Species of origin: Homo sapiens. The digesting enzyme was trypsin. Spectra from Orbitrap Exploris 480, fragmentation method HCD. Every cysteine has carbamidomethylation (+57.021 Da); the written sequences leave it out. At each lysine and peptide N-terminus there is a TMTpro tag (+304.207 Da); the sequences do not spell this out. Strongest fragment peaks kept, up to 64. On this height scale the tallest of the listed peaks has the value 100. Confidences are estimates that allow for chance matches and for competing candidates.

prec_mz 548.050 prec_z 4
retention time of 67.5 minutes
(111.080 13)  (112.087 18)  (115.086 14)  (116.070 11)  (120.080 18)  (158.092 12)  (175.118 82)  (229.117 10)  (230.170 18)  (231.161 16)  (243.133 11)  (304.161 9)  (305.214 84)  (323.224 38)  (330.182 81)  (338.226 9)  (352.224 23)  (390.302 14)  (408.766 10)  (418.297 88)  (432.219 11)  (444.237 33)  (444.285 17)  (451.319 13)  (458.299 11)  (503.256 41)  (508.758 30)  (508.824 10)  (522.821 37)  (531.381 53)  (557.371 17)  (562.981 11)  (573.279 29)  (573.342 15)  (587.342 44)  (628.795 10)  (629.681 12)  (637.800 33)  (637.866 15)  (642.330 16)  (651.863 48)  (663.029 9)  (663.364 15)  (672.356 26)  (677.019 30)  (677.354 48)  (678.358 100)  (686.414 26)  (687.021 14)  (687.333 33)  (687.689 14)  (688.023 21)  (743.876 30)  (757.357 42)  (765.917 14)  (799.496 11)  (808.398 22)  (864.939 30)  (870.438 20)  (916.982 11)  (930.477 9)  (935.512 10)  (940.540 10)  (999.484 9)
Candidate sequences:
#1 RIQ(+0.98)LVEEELDRAQER (98%)
Mods: deamidation on Q3
Formula: C86[13C]7H158N26[15N]2O32
Explained intensity: 60%
Backbone bonds with an ion: 13 of 14
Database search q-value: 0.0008
Residues the ladder does not order: L9-D10
Explained peaks: 112.087 (imm(R-NH3)), 158.092 (y1-NH3), 175.118 (y1), 229.117 (internal VE), 231.161 (b1++), 243.133 (internal IQ(+0.98)), 304.161 (y2), 305.214 (tag ion), 330.182 (y5++), 352.224 (b3++), 408.766 (b4++), 432.219 (y3), 444.237 (y7++), 458.299 (b5++), 503.256 (y4), 508.758 (y8++), 522.821 (b6++), 557.371 (b2-NH3), 562.981 (b11+++), 573.279 (y9++), 587.342 (b7++), 628.795 (y10-H2O++), 637.800 (y10++), 642.330 (y5-NH3), 651.863 (b8++), 672.356 (b14+++), 686.414 (b3-NH3), 687.333 (y11++), 743.876 (y12++), 757.357 (y6-NH3), 765.917 (b10++), 799.496 (b4-NH3), 808.398 (y13++), 864.939 (y14++), 870.438 (y7-NH3), 999.484 (y8-NH3)